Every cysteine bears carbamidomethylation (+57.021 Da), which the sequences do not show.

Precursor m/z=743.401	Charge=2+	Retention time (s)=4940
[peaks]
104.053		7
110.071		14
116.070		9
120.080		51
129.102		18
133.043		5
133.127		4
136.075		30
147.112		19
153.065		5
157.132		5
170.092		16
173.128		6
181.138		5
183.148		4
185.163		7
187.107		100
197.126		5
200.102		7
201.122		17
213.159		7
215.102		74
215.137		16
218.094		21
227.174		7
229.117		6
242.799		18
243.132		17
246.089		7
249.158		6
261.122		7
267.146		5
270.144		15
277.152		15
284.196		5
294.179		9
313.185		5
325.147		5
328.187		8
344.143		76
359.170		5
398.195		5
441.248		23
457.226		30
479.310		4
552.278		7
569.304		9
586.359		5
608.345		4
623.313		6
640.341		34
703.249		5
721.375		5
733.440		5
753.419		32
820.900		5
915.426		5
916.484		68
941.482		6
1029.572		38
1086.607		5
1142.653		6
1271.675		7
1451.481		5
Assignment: DVELLYIAQFFK (secure, 99%)
Protein: Dolichyl-phosphate beta-glucosyltransferase (ALG5, Q9Y673)
Protein's organism: Homo sapiens
Observed mass: 1484.787 Da
Fragment annotation:
ion	m/z
y1	147.112
y2	294.179
y3	441.248
y4	569.304
y5	640.341
y6	753.419
y7	916.484
y8	1029.572
y9	1142.653
b2	215.102
b3	344.143
b4	457.226
y1-18	129.102
y2-17	277.152
y4-17	552.278
y5-17	623.313
a2	187.107
int AQ	200.102
int VE-28	201.122
int EL-28	215.137
int LL	227.174
int VE	229.117
int EL	243.132
int IAQ	313.185
imm. F	120.080
imm. Y	136.075

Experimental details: The sample was obtained from Homo sapiens. Recorded for this sample: strain: HCA2-hTert; material: primary fibroblasts; genotype: wild type; treatment: heavy SILAC labeling (13C6 Arg, 13C6 Lys); time: 4 days of labeling; medium: SILAC MEM with 15% dialyzed FBS; setting: confluent quiescent culture; fraction: 7. Fragmentation method: HCD.